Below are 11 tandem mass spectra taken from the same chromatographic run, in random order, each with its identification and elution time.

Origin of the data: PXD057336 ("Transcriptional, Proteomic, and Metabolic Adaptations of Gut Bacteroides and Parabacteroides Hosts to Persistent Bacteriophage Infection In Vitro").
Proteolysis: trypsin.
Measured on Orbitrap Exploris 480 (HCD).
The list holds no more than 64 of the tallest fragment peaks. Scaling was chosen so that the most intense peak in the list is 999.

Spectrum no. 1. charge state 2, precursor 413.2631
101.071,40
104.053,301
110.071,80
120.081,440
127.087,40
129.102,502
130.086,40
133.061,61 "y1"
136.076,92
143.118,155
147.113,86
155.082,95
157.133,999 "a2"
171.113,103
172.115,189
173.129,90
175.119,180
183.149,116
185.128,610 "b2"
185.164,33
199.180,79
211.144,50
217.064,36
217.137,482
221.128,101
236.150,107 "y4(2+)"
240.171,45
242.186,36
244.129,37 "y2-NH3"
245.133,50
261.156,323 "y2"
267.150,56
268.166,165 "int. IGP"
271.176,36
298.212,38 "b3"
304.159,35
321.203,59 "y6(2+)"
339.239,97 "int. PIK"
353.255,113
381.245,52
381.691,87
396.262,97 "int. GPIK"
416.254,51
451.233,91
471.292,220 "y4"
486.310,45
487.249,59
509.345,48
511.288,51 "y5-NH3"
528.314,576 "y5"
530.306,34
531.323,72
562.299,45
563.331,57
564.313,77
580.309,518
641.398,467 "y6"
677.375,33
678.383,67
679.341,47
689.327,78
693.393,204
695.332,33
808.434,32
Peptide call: ALIGPIKN
Certainty: near certain, 99%
tR = 52.2 min

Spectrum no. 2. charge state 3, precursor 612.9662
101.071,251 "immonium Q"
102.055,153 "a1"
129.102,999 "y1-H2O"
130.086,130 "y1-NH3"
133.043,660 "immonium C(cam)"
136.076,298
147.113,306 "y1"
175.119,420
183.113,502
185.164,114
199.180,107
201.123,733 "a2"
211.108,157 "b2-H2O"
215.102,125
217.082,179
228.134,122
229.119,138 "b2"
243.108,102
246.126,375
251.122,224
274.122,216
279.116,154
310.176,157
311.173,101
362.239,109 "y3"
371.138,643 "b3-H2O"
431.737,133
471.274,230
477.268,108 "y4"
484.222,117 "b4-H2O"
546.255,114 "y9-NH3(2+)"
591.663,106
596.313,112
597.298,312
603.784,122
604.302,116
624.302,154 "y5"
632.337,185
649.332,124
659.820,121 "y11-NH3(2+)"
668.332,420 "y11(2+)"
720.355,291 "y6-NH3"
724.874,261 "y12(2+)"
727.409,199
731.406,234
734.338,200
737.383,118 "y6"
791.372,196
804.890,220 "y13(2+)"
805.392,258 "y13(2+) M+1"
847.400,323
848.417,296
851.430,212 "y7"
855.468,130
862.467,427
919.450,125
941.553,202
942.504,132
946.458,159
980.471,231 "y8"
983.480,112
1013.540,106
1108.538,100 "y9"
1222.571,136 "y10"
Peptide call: EVC[Carbamidomethyl]LLNQENIM[Oxidation]DSKK
Certainty: near certain, 99%
tR = 54.8 min

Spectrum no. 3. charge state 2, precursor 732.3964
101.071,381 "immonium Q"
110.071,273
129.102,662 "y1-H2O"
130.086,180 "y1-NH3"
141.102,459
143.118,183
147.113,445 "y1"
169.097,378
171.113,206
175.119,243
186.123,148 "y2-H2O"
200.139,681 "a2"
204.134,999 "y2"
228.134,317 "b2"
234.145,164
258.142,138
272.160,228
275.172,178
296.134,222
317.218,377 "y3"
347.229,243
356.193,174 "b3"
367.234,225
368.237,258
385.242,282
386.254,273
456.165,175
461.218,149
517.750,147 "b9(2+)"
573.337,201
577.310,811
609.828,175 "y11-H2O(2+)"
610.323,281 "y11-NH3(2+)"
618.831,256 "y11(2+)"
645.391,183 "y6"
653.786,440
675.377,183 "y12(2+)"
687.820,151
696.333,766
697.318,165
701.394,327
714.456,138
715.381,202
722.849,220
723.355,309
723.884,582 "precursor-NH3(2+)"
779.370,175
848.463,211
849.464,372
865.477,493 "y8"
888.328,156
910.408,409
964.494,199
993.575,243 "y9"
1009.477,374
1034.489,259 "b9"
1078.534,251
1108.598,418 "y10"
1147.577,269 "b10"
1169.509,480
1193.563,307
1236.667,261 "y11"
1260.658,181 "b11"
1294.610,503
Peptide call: NLQDKGYTNLIGK
Certainty: near certain, 99%
tR = 51.9 min

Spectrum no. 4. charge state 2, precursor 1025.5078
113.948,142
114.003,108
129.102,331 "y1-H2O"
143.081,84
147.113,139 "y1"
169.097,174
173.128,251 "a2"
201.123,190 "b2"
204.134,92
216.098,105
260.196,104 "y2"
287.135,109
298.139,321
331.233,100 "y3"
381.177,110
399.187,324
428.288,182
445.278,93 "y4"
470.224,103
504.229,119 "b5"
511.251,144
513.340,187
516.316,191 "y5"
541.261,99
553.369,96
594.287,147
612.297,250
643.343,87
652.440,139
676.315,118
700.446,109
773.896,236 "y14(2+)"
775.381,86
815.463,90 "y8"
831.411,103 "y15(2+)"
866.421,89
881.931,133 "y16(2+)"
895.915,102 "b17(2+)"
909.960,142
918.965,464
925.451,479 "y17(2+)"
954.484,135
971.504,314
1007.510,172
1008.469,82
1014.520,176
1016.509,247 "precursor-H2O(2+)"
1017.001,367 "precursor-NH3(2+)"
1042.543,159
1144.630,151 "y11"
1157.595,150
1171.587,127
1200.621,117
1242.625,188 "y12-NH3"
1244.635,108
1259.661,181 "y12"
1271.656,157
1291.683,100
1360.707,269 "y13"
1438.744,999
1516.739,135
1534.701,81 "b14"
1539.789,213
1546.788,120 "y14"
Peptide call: TVSTDWTDSNKDAIANALK
Certainty: near certain, 99%
tR = 68.9 min

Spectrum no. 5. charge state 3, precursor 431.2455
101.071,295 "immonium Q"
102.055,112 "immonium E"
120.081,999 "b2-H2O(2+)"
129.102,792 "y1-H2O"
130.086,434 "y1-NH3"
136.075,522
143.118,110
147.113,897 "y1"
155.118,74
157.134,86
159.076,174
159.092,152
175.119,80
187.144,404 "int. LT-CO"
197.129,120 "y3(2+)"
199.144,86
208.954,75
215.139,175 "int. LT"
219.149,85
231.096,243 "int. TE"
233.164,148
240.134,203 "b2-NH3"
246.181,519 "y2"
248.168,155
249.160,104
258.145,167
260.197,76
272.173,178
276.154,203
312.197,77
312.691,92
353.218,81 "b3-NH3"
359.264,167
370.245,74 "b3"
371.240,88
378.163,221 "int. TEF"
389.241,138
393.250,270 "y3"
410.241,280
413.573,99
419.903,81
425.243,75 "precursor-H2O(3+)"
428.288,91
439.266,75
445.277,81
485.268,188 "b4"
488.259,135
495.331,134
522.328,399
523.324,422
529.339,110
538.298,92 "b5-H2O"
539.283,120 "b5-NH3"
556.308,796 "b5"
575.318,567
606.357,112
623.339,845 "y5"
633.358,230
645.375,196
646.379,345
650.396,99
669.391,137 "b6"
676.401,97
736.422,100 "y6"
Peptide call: KQLDALTEFVK
Certainty: near certain, 99%
tR = 65.9 min

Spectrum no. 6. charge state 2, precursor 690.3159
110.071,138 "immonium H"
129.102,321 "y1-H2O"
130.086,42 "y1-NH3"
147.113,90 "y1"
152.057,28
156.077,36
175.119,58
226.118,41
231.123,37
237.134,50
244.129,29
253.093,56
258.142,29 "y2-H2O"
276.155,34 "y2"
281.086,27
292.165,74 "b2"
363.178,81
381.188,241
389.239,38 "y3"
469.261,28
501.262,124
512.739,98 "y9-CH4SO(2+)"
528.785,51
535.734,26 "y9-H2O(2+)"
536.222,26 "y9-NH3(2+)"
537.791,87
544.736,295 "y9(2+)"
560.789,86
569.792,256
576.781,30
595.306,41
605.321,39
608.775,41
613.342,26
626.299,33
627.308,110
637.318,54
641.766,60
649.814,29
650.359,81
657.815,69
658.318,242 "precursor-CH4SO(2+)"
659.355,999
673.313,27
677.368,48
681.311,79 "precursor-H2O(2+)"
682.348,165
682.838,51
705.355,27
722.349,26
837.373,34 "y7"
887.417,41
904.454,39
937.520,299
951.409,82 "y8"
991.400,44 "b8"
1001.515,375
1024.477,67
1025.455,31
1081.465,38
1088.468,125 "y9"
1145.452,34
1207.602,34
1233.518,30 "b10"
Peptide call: YKHNDM[Oxidation]ADLEK
Certainty: near certain, 99%
tR = 34.0 min

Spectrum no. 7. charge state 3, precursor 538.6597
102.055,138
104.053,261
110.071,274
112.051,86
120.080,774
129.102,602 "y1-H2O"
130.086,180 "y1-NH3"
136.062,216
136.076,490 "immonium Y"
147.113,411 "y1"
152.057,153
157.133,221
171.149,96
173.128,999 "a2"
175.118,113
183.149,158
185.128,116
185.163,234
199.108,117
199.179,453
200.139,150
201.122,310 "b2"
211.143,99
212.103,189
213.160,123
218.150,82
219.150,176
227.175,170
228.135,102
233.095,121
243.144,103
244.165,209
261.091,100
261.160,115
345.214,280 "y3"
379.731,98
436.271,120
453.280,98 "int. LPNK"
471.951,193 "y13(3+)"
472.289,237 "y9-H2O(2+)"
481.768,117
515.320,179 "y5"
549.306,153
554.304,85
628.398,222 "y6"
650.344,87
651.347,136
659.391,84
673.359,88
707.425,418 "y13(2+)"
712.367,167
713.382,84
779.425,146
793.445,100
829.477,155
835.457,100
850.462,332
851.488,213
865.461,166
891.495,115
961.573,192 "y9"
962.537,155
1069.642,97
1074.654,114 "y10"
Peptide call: SLPNKIGYLLGLPTK
Certainty: near certain, 99%
tR = 104.2 min

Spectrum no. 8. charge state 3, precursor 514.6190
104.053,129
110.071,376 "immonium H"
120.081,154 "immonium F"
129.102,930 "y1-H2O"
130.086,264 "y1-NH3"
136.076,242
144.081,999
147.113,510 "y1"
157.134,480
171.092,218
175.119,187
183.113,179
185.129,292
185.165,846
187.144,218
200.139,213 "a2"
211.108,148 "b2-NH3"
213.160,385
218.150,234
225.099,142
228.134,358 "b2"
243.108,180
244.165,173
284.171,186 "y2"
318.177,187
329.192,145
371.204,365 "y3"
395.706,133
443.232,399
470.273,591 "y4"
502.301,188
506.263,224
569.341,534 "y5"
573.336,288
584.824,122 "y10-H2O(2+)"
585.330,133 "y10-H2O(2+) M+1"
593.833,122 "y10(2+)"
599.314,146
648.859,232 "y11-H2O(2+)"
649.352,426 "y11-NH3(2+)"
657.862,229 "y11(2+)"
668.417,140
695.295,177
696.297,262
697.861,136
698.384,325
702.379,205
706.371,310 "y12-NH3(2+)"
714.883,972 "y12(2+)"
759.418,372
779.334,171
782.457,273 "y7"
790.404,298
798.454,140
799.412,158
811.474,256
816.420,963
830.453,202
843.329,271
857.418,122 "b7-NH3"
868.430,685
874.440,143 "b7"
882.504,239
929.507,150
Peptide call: INQEFKNVVVSHK
Certainty: near certain, 99%
Likely co-fragmented peptide: VLNEAAINGK, 2+, precursor 514.79. Ions: 213.160 is b2, 318.177 is y3, 502.301 is y5, 573.336 is y6, 702.379 is y7, 816.420 is y8, 929.507 is y9
tR = 42.8 min

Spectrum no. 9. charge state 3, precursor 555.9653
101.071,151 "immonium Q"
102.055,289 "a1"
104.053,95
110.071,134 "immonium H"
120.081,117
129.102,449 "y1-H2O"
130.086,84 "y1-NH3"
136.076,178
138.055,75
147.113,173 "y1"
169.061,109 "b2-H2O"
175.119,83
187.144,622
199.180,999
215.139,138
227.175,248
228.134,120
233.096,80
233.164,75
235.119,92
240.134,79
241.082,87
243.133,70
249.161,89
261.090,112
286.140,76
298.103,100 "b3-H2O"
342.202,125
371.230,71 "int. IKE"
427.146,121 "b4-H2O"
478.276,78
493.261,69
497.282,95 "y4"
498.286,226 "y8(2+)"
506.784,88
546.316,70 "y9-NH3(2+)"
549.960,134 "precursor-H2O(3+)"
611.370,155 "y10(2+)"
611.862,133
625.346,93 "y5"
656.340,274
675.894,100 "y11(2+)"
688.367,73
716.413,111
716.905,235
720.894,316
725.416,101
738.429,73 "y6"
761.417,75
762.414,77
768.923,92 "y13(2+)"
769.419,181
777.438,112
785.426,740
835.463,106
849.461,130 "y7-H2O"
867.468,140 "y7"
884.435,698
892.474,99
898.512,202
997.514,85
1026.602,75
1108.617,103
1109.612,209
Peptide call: EGEELIKELQNHVK
Certainty: near certain, 99%
Likely co-fragmented peptide: LIDIYSSTAK, 2+, precursor 555.81. Ions: 227.175 is b2, 342.202 is b3, 493.261 is y5, 884.435 is y8, 997.514 is y9
tR = 63.1 min

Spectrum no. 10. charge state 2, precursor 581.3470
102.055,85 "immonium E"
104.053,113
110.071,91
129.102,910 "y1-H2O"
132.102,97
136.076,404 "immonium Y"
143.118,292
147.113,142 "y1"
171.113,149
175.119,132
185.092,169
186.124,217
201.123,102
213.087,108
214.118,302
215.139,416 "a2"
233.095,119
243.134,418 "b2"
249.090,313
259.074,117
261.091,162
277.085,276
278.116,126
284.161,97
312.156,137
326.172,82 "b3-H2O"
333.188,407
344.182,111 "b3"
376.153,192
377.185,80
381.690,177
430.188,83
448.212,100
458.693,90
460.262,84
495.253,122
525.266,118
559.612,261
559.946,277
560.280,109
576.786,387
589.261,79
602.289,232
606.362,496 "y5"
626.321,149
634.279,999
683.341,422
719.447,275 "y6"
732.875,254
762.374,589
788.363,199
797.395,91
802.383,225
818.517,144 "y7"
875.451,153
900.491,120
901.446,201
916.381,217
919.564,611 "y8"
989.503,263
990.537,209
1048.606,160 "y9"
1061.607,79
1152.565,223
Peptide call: IETVLPAYKK
Certainty: near certain, 99%
Likely co-fragmented peptide: M[Oxidation]EVNVYNIKGEDTGR, 3+, precursor 580.94. Ions: 175.119 is y1, 277.085 is b2, 333.188 is y3, 376.153 is b3, 634.279 is y6, 762.374 is y7, 989.503 is y9, 1152.565 is y10
tR = 48.5 min

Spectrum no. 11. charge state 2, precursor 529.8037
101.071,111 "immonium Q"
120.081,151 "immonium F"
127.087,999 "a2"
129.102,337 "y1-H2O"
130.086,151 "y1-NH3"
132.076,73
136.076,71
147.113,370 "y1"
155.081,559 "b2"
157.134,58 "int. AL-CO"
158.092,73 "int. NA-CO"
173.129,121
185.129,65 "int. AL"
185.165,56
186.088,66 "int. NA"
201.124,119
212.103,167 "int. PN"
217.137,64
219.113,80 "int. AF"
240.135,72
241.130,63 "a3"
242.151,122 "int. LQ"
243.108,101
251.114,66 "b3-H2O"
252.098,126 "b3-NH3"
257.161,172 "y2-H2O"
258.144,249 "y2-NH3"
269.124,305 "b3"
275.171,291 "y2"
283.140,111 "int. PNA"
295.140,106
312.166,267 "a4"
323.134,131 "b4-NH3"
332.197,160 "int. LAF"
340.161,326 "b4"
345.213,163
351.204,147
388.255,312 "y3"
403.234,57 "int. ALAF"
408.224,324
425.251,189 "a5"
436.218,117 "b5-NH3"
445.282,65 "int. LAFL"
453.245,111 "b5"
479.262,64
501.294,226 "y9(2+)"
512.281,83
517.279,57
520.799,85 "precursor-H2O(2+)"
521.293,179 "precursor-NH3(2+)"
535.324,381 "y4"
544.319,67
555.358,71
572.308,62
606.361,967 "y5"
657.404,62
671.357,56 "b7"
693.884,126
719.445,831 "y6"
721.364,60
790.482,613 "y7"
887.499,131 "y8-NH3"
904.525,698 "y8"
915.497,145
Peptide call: GPNALAFLQK
Certainty: near certain, 99%
tR = 71.9 min